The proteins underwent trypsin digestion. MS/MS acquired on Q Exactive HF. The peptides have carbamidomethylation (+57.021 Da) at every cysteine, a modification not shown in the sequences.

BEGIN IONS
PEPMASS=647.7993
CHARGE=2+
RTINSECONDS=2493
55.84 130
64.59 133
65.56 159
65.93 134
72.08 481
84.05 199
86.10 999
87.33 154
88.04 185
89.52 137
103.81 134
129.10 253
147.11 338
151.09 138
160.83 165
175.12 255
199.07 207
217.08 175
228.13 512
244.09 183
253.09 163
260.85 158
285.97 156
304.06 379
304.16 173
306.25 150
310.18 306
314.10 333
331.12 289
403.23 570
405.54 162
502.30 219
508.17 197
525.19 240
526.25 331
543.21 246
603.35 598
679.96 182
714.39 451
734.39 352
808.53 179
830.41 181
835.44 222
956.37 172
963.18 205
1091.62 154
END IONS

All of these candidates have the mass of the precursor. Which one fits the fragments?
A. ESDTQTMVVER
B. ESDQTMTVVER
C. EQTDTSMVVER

B. Matched fragment ions of the b and y series: 6 for A, 8 for B and 4 for C.

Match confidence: 99%
Peaks accounted for: [(603.35, "y5"), (403.23, "y3"), (72.08, "immonium V"), (734.39, "y6"), (314.10, "b3-H2O"), (331.12, "internal SDQ"), (175.12, "y1"), (543.21, "b5-H2O"), (835.44, "y7"), (502.30, "y4"), (199.07, "b2-H2O"), (84.05, "immonium E-H2O"), (88.04, "immonium D"), (217.08, "b2"), (304.16, "y2")]